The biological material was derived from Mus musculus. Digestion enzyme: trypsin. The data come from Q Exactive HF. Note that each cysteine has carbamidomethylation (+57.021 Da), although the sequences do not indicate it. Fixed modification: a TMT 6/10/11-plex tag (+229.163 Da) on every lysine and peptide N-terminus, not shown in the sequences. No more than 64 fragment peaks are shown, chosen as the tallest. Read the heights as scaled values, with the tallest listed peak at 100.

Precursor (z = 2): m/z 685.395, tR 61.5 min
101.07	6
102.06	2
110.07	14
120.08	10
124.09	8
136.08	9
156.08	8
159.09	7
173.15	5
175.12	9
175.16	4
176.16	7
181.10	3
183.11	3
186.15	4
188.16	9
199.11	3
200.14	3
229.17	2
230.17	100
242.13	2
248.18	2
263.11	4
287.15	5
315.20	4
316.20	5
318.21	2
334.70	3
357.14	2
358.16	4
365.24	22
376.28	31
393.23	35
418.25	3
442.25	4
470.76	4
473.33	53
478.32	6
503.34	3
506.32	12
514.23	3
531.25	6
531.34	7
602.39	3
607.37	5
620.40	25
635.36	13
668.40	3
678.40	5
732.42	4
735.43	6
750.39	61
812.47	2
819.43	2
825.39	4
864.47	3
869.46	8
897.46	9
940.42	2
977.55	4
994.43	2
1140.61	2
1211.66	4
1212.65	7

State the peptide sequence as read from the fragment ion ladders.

Precursor m/z 685.395, charge 2+, neutral mass 1368.775 Da.

Reading from the C-terminal end, the y series starts at water plus a proton (19.018):
y1 376.28: +357.26 = K(+229.16)
y2 473.33: +97.05 = P
y3 620.40: +147.07 = F
y4 735.43: +115.03 = D
y5 864.47: +129.04 = E
y6 977.55: +113.08 = L/I
From the last y ion up to MH+: 392.23 = Y with the terminal +229.16

For the b series, read from the N-terminus and start from a proton (1.007):
b1 393.23: +392.22 = Y with the terminal +229.16
b2 506.32: +113.09 = L/I
b3 635.36: +129.04 = E
b4 750.39: +115.03 = D
b5 897.46: +147.07 = F
The whole peptide (MH+ - H2O) lies 454.31 above the last b ion, matching a gap that may be K(+229.16) + P (this step gives no order)

The peptide that matches is YLEDFPK, with a calculated mass of 1368.769 Da. Telling L from I takes more than these masses.

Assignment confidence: 99%
Fragment matches:
102.06,immonium E
120.08,immonium F
136.08,immonium Y
230.17,intact tag
263.11,internal DF
358.16,internal LED
365.24,a1
376.28,y1
393.23,b1
473.33,y2
478.32,a2
506.32,b2
602.39,y3-H2O
607.37,a3
620.40,y3
635.36,b3
735.43,y4
750.39,b4
864.47,y5
869.46,a5
897.46,b5
977.55,y6